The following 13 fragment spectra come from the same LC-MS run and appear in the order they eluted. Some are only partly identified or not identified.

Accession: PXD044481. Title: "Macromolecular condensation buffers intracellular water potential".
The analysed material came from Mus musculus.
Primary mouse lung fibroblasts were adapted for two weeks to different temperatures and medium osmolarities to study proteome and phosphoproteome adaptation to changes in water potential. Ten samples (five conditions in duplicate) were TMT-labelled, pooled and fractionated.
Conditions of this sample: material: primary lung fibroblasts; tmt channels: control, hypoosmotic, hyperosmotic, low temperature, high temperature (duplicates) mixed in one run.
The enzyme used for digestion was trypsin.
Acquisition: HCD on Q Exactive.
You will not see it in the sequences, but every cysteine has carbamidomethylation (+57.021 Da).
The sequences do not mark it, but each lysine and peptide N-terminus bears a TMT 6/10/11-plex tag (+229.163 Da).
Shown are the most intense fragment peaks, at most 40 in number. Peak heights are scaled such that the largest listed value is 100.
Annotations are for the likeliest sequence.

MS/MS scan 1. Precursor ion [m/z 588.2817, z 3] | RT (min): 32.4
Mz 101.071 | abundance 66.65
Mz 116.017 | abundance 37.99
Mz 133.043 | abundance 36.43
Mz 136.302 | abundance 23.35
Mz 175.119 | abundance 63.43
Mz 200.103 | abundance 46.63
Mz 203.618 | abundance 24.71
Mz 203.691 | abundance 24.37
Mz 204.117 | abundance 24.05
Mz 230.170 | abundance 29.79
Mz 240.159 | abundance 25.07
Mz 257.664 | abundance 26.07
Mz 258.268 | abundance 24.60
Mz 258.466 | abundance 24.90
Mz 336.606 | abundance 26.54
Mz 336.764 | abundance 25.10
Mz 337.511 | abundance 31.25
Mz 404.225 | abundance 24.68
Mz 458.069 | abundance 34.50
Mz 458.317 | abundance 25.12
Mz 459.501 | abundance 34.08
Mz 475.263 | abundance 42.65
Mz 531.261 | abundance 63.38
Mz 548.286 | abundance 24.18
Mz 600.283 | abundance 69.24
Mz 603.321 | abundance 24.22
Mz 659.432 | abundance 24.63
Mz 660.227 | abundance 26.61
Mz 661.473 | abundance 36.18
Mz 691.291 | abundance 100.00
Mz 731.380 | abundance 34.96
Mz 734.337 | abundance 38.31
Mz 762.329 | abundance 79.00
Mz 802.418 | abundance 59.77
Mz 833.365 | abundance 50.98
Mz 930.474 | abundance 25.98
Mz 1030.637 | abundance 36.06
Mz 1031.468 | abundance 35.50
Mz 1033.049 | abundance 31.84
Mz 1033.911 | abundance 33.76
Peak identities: 101.071 immonium Q, 133.043 immonium C(cam), 175.119 y1, 230.170 cleaved tag, 404.225 y3, 475.263 y4, 531.261 b3, 603.321 y5, 691.291 b4, 731.380 y6, 734.337 a5, 762.329 b5, 802.418 y7, 833.365 b6, 930.474 y8
Peptide candidates:
- GEDCAAQAQQATQR 99%
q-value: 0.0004 | Neutral mass: 1761.823 Da

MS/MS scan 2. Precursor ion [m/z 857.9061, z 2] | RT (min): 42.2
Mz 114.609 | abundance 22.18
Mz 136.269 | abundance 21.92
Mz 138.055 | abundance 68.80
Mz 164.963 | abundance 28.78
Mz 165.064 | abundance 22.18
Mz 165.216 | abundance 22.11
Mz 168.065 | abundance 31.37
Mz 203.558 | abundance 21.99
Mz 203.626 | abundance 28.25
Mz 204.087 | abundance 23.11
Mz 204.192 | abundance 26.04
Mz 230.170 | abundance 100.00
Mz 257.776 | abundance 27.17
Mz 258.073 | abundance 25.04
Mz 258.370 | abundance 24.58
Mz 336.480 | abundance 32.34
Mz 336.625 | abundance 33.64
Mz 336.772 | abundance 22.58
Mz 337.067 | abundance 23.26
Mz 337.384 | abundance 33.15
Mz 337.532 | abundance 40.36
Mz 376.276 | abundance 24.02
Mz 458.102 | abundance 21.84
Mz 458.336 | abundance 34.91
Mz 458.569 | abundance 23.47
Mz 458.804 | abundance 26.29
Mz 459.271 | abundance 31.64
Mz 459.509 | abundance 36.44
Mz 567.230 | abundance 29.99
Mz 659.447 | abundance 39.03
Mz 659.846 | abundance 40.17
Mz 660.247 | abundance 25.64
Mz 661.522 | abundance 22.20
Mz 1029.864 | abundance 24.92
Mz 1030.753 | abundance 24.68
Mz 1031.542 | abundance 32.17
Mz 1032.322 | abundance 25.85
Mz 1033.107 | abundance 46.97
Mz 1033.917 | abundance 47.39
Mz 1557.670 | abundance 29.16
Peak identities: 230.170 cleaved tag, 376.276 y1
Peptide candidates:
- CGVCGGNGSTCK 60%
Neutral mass: 1713.798 Da

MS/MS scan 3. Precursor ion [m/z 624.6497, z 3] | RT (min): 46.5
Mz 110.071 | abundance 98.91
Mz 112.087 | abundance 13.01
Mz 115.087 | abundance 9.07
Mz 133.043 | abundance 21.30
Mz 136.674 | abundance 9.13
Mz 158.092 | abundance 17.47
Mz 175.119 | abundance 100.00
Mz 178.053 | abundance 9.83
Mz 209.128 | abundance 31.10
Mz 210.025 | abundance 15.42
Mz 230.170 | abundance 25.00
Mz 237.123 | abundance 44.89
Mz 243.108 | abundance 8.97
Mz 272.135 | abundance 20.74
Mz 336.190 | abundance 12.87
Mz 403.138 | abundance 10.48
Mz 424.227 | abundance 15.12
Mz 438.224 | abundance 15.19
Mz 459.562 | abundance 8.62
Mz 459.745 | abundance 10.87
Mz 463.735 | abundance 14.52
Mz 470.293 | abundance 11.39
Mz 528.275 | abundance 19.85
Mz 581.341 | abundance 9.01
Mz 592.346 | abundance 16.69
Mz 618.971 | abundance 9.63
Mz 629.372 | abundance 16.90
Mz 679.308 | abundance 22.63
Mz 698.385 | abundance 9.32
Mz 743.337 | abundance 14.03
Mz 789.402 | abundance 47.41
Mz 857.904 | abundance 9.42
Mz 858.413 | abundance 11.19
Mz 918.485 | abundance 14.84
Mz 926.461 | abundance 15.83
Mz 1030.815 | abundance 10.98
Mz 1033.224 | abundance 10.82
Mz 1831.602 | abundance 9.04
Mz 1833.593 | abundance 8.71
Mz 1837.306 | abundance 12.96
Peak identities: 110.071 immonium H, 112.087 immonium R-NH3, 133.043 immonium C(cam), 158.092 y1-NH3, 175.119 y1, 230.170 cleaved tag, 243.108 internal NQ, 403.138 internal CNQ, 438.224 b5++, 463.735 y7++, 470.293 b2-NH3, 618.971 precursor-NH3+++, 629.372 y5, 679.308 b9++, 698.385 b4-NH3, 743.337 b10++, 789.402 y6, 858.413 b5-NH3, 926.461 y7
Peptide candidates:
- RTPMCAHCNQVIR 99%
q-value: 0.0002 | Neutral mass: 1870.927 Da

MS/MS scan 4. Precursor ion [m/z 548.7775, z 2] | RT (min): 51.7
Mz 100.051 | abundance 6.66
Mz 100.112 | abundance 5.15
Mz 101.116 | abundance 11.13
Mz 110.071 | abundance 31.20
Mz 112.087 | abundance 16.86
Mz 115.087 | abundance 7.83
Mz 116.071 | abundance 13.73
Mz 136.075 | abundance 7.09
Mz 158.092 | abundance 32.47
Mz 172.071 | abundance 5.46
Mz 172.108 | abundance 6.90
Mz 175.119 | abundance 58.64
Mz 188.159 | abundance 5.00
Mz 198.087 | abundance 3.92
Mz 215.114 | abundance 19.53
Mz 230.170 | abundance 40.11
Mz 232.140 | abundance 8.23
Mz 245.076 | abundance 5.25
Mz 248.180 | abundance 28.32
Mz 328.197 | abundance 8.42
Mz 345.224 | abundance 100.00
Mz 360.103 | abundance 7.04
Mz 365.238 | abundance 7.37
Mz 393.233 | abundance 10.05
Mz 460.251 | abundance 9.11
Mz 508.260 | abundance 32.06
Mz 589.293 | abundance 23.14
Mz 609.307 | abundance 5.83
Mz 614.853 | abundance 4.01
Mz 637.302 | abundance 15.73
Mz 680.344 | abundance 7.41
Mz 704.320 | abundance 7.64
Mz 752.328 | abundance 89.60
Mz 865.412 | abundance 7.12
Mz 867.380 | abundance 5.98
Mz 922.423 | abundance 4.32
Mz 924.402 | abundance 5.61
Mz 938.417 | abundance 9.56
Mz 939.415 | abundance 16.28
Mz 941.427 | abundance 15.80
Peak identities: 112.087 immonium R-NH3, 136.075 immonium Y, 158.092 y1-NH3, 175.119 y1, 215.114 y2-NH3, 230.170 cleaved tag, 232.140 y2, 245.076 internal DE, 328.197 y3-NH3, 345.224 y3, 360.103 internal DED, 365.238 a1, 393.233 b1, 460.251 y4, 508.260 b2, 589.293 y5, 609.307 a3, 637.302 b3, 704.320 y6, 752.328 b4, 865.412 b5
Peptide candidates:
- YDEDLGR 99%
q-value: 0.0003 | Neutral mass: 1095.540 Da

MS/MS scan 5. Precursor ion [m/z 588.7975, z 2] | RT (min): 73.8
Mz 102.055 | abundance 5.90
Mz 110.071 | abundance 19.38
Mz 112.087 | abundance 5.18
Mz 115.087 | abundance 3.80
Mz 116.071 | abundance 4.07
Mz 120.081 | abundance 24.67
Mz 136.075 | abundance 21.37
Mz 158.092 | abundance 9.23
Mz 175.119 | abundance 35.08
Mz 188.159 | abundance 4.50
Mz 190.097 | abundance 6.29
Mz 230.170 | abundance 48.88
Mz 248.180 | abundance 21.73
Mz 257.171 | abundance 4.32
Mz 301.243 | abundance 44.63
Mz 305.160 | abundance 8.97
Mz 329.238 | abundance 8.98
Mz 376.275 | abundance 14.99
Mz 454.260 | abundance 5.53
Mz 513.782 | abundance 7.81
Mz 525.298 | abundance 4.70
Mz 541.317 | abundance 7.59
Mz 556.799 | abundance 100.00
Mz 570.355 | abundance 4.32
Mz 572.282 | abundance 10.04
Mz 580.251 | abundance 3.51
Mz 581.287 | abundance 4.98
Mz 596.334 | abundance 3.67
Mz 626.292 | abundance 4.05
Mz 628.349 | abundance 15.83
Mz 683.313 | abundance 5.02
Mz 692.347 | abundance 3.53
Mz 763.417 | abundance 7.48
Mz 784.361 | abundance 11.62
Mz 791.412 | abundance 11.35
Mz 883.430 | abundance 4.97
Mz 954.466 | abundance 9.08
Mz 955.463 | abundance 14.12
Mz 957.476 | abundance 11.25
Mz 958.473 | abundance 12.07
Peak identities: 102.055 immonium E, 112.087 immonium R-NH3, 120.081 immonium F, 136.075 immonium Y, 158.092 y1-NH3, 175.119 y1, 230.170 cleaved tag, 301.243 a1, 305.160 y2-NH3, 329.238 b1, 541.317 b3-CH4SO, 556.799 precursor-CH4SO++, 572.282 y4, 628.349 b4-CH4SO, 683.313 y5-H2O, 692.347 b4, 784.361 y6-CH4SO, 791.412 b5-CH4SO
Peptide candidates:
- VM(+15.99)ESYFR 99%
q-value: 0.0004 | Neutral mass: 1175.580 Da

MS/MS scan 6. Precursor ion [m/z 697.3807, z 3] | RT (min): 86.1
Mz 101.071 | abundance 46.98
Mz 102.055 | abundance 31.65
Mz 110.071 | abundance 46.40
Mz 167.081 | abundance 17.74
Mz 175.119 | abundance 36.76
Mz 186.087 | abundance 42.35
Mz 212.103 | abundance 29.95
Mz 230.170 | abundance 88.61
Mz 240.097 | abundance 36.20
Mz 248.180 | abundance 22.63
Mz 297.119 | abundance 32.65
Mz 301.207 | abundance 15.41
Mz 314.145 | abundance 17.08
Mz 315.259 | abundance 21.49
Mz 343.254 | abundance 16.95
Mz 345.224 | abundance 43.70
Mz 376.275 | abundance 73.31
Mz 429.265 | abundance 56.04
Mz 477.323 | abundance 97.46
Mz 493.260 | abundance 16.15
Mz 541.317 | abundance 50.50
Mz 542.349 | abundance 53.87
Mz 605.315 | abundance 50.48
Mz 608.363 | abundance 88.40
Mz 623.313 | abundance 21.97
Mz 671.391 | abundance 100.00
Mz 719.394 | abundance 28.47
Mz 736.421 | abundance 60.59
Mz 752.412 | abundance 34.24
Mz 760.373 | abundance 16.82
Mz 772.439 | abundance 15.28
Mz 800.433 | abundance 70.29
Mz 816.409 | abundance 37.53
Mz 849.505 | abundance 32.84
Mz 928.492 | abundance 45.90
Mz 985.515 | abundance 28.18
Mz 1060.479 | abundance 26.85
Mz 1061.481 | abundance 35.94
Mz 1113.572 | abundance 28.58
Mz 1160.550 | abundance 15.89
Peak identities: 101.071 immonium Q, 102.055 immonium E, 186.087 internal QG, 230.170 cleaved tag, 301.207 b1, 314.145 internal QGQ, 376.275 y1, 429.265 b2, 477.323 y2, 542.349 b3, 608.363 y3, 671.391 b4, 719.394 y4-NH3, 736.421 y4, 772.439 a5, 800.433 b5, 849.505 y5, 928.492 b6, 985.515 b7, 1113.572 b8
Peptide candidates:
- AQLEEQGQQLQMTK 99%
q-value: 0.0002 | Neutral mass: 2089.120 Da
Probable second peptide in the scan: IM(+15.99)DPNIVGNEHYDVAR/3 at m/z 696.68, with 175.119 y1, 345.224 y3, 605.315 b3, 623.313 y5, 760.373 y6, 816.409 b5, 1060.479 y9

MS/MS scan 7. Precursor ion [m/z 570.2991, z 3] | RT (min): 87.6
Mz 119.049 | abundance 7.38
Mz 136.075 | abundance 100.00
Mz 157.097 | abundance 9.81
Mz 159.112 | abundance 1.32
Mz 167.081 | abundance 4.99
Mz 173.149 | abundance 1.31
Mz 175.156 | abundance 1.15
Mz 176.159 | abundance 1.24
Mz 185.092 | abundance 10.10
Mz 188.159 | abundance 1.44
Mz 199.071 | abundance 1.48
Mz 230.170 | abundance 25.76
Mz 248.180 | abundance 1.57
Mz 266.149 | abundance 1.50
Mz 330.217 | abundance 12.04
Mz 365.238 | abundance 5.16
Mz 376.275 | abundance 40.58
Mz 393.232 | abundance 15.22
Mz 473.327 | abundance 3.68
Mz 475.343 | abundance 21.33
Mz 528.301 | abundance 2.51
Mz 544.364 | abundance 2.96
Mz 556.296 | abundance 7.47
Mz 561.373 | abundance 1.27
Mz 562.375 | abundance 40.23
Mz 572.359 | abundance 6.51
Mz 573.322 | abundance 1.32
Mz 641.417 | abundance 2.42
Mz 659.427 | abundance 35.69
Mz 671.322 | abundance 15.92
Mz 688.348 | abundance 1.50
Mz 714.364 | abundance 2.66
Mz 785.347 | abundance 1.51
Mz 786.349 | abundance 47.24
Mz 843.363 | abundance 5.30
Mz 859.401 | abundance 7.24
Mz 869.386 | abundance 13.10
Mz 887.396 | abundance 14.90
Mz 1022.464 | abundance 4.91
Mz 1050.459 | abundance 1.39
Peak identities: 136.075 immonium Y, 157.097 internal PS-CO, 167.081 internal PS-H2O, 185.092 internal PS, 230.170 cleaved tag, 330.217 y4++, 365.238 a1, 376.275 y1, 393.232 b1, 475.343 y2, 528.301 a2, 544.364 y3-H2O, 556.296 b2, 562.375 y3, 641.417 y4-H2O, 659.427 y4, 671.322 b3, 786.349 b4, 859.401 a5, 869.386 b5-H2O, 887.396 b5, 1022.464 a6, 1050.459 b6
Peptide candidates:
- YYDDTYPSVK 99%
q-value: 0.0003 | Neutral mass: 1707.875 Da

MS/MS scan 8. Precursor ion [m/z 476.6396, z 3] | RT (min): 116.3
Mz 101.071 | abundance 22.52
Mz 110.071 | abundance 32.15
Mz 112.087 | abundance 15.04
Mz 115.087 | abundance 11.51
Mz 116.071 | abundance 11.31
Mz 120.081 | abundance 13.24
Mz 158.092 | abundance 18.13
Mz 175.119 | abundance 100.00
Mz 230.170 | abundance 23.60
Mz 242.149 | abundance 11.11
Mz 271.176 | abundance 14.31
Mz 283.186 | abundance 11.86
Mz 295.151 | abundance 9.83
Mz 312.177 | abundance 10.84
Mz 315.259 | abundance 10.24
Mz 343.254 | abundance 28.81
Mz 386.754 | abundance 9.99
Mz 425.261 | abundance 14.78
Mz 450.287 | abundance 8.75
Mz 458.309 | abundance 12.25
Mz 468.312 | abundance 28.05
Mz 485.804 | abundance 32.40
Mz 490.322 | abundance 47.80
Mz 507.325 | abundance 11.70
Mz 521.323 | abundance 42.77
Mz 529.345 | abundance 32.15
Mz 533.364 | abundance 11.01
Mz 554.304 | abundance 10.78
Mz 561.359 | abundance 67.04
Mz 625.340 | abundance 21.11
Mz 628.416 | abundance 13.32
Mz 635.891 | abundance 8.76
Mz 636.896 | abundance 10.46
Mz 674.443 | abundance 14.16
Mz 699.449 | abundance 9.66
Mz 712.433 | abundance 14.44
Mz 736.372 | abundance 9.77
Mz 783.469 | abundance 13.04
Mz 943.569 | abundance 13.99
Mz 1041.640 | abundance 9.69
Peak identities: 112.087 immonium R-NH3, 120.081 immonium F, 158.092 y1-NH3, 175.119 y1, 230.170 cleaved tag, 242.149 internal AVA, 271.176 y2-NH3, 283.186 b3-NH3++, 450.287 b6++, 458.309 y4, 468.312 b2-NH3, 485.804 b7++, 521.323 b8++, 529.345 y5, 628.416 y6, 699.449 y7, 712.433 b4-NH3, 783.469 b5-NH3, 943.569 y9, 1041.640 b8
Peptide candidates:
- VRPFAVAAVLR 99%
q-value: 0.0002 | Neutral mass: 1426.897 Da

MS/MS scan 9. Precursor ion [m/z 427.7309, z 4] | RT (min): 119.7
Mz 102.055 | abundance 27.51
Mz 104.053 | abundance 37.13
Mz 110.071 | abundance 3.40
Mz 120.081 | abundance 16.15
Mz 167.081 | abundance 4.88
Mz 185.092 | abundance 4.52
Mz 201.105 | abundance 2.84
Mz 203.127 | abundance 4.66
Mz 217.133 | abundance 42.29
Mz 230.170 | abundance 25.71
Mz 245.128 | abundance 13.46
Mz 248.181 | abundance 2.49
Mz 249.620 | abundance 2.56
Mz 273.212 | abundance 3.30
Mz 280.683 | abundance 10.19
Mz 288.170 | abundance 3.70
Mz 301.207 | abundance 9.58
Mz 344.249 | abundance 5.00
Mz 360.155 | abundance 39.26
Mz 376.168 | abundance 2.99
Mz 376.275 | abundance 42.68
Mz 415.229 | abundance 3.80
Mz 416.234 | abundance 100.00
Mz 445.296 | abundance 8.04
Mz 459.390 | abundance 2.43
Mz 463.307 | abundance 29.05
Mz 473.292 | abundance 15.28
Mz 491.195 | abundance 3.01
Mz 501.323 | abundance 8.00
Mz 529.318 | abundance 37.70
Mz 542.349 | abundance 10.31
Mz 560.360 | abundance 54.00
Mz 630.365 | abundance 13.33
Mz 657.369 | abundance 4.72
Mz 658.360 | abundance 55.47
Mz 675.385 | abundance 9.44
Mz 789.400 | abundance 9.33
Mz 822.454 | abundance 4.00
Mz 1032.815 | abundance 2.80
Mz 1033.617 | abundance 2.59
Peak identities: 102.055 immonium E, 104.053 immonium M, 120.081 immonium F, 167.081 internal PS-H2O, 185.092 internal PS, 217.133 internal PF-CO, 230.170 cleaved tag, 245.128 internal PF, 273.212 a1, 280.683 y3++, 301.207 b1, 360.155 internal PFD, 376.168 internal MPF, 376.275 y1, 416.234 b2, 445.296 y2-H2O, 463.307 y2, 491.195 internal MPFD, 501.323 a3, 529.318 b3, 542.349 y3-H2O, 560.360 y3, 630.365 a4, 658.360 b4, 675.385 y4, 789.400 b5, 822.454 y5
Peptide candidates:
- ADIEMPFDPSK 99%
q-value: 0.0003 | Neutral mass: 1706.894 Da

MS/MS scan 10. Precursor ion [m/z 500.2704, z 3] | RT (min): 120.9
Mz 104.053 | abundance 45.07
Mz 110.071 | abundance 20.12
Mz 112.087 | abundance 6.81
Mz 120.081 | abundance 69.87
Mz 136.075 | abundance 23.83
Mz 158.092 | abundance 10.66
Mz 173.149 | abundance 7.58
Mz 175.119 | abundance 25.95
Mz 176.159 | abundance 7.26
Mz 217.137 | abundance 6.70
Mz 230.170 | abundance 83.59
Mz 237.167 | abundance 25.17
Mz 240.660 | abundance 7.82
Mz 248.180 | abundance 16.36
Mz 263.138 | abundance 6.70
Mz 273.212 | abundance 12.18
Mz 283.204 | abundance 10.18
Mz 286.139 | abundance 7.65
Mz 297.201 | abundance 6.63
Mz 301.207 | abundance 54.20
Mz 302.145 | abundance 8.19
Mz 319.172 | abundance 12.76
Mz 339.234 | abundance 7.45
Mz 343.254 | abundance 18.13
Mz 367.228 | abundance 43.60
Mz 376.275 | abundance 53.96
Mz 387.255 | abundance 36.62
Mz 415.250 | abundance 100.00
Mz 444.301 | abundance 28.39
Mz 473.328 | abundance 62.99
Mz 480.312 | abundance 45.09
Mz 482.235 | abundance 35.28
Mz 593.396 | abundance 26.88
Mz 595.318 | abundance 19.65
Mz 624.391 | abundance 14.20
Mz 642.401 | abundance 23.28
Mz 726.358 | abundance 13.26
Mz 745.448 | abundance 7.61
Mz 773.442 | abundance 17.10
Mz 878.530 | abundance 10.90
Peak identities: 104.053 immonium M, 112.087 immonium R-NH3, 136.075 immonium Y, 158.092 y1-NH3, 175.119 y1, 230.170 cleaved tag, 302.145 y3-NH3, 319.172 y3, 343.254 b1, 444.301 b2, 482.235 y4, 595.318 y5, 624.391 b4-H2O, 642.401 b4, 726.358 y6, 745.448 a5, 773.442 b5
Peptide candidates:
- LTPTMMLYSGR 99%
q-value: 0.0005 | Neutral mass: 1497.789 Da

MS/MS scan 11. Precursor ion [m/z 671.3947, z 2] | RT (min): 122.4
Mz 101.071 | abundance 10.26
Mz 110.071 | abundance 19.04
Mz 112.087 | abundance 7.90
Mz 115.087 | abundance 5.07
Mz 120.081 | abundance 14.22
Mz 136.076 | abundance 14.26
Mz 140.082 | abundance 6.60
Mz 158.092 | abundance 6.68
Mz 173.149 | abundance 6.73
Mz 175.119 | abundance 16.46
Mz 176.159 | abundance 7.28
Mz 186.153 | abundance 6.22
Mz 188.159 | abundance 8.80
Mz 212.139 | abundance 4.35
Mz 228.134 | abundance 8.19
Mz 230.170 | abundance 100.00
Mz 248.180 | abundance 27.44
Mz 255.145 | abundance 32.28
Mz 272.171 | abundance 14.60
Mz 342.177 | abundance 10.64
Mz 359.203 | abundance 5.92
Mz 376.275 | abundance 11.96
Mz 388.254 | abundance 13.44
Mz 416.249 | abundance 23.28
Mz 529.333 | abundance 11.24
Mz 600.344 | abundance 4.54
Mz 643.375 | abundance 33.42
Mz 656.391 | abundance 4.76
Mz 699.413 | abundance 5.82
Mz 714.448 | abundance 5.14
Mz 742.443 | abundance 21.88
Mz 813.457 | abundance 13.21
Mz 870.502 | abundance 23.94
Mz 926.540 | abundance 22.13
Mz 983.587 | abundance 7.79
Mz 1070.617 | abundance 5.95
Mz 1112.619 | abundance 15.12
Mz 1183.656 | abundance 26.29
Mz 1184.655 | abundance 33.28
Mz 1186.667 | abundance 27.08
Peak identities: 110.071 immonium H, 112.087 immonium R-NH3, 120.081 immonium F, 158.092 y1-NH3, 175.119 y1, 230.170 cleaved tag, 255.145 y2-NH3, 272.171 y2, 342.177 y3-NH3, 359.203 y3, 983.587 b7, 1070.617 b8
Peptide candidates:
- GIHFSIVSPR 90%
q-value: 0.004 | Neutral mass: 1340.775 Da

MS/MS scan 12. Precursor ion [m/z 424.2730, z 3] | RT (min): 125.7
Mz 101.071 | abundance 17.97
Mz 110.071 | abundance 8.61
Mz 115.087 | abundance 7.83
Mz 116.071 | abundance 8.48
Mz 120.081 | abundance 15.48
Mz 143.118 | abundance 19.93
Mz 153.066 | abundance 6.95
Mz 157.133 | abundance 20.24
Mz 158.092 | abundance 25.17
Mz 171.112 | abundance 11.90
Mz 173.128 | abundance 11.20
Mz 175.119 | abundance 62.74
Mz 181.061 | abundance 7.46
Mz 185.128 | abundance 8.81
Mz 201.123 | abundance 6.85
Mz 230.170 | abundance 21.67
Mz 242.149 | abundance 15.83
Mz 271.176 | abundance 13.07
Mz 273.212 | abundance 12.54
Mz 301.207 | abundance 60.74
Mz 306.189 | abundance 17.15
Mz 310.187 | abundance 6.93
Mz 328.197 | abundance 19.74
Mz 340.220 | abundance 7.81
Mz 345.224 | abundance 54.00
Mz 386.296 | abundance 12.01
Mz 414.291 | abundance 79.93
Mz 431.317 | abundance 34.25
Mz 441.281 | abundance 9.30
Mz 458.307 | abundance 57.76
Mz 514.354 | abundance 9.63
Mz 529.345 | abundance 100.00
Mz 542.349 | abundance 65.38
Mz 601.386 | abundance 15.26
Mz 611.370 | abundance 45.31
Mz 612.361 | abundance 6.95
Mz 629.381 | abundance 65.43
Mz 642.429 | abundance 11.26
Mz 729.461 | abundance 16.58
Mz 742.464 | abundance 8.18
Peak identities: 101.071 immonium Q, 143.118 internal LG-CO, 157.133 internal LA-CO, 158.092 y1-NH3, 171.112 internal LG, 173.128 internal SL-CO, 175.119 y1, 185.128 internal LA, 201.123 internal SL, 230.170 cleaved tag, 242.149 internal LQ, 271.176 y2-NH3, 273.212 a1, 301.207 b1, 328.197 y3-NH3, 345.224 y3, 386.296 a2, 414.291 b2, 441.281 y4-NH3, 458.307 y4, 514.354 a3, 529.345 y5, 542.349 b3, 601.386 a4, 611.370 b4-H2O, 629.381 b4, 642.429 y6, 729.461 y7, 742.464 b5
Peptide candidates:
- ALQSLALGLR 99%
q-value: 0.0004 | Neutral mass: 1269.797 Da

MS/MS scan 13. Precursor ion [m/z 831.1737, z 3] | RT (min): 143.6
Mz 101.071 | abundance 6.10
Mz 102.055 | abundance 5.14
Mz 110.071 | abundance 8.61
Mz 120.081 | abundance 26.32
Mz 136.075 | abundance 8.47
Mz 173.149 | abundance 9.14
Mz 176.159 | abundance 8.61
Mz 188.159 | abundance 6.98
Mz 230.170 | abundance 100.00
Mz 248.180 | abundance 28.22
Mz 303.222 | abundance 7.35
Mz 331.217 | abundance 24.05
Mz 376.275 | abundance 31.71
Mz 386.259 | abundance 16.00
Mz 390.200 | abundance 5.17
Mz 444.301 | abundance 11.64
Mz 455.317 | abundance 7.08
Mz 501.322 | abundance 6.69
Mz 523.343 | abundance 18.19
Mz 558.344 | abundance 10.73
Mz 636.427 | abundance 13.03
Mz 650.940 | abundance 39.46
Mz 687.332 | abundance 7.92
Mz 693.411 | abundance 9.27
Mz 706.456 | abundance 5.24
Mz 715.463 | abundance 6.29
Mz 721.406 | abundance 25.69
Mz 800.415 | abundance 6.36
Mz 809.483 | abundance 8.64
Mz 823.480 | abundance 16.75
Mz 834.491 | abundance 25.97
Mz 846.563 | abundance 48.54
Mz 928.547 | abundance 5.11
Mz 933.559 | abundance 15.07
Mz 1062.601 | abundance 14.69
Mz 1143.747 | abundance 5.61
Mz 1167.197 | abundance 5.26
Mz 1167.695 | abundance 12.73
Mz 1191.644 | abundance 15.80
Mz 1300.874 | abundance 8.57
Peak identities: 102.055 immonium E, 120.081 immonium F, 136.075 immonium Y, 230.170 cleaved tag, 303.222 a1, 331.217 b1, 376.275 y1, 444.301 b2, 455.317 internal PK, 501.322 b3, 523.343 y2, 558.344 b4, 636.427 y3, 650.940 y7++, 693.411 a5, 706.456 y8-H2O++, 715.463 y8++, 721.406 b5, 823.480 b11++, 834.491 b6, 846.563 y5, 928.547 b13++, 933.559 b7, 1062.601 b8, 1191.644 b9, 1300.874 y7
Peptide candidates:
- TLGGYLVEEPKPLLFK 99%
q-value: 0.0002 | Neutral mass: 2490.499 Da